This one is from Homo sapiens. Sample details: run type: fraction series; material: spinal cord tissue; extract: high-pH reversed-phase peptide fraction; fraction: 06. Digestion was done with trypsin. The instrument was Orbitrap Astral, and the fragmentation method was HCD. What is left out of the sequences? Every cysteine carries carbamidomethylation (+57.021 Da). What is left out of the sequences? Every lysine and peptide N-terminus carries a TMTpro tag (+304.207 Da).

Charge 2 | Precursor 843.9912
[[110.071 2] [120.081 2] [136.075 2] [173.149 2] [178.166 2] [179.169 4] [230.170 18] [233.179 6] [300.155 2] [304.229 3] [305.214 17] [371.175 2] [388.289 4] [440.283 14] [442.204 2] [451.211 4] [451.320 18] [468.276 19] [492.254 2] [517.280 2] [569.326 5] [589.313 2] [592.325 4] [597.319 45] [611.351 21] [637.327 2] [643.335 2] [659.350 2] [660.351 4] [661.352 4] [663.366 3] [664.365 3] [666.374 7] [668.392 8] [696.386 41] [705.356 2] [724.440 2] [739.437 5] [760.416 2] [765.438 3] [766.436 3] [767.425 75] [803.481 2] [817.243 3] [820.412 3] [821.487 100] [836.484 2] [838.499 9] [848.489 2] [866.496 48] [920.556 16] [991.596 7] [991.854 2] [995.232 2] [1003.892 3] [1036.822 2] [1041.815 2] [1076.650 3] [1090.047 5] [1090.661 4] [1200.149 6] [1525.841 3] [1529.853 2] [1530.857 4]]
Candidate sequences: {"YEVAVPLCK": "99%"}
Modified residues: only the fixed ones
Mass error: +0.4 ppm
Intensity explained: 77%
Neutral mass: 1685.968 Da
Stretches of unproven order: none
Peak identities:
- 136.075: imm Y
- 300.155: int EVA
- 305.214: tag ion
- 371.175: int PLC
- 440.283: a1
- 451.320: y1
- 468.276: b1
- 569.326: a2
- 597.319: b2
- 611.351: y2
- 668.392: a3
- 696.386: b3
- 724.440: y3
- 767.425: b4
- 803.481: y4-H2O
- 821.487: y4
- 838.499: a5
- 848.489: b5-H2O
- 866.496: b5
- 920.556: y5
- 991.596: y6
- 1090.661: y7